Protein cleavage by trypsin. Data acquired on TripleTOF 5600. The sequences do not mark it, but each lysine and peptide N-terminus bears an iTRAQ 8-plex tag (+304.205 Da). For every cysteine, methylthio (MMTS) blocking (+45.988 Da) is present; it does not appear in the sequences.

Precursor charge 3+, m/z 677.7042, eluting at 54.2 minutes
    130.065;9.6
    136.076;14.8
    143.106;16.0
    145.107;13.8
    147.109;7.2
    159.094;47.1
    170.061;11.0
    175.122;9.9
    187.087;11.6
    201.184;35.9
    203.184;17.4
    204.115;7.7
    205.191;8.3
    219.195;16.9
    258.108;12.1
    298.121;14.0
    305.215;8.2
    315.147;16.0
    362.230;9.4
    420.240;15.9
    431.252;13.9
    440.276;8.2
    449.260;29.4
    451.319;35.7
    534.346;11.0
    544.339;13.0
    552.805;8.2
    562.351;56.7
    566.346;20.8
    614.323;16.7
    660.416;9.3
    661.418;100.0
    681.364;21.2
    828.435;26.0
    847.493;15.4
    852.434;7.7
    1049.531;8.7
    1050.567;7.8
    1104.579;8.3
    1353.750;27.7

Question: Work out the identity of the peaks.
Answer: y1 +K 451.319, y2 +D 566.346, y3 +D 681.364, y4 +F 828.435, b1 +G 362.230, b2 +S 449.260, b3 +I 562.351, b4 +V 661.418, b5 +W 847.493, b7 +QE 1104.579, b2-18 431.252, b3-18 544.339, a3 534.346, internal QE 258.108, immonium W 159.094

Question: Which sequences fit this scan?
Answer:
#1 GSIVWQEVFDDK | very high

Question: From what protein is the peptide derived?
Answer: Beta-hexosaminidase subunit beta (HEXB, P07686), residues 401 to 412.

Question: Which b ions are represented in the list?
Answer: b1, b2, b3, b4, b5 and b7.

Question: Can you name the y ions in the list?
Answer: y1, y2, y3 and y4.

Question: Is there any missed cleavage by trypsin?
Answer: Zero.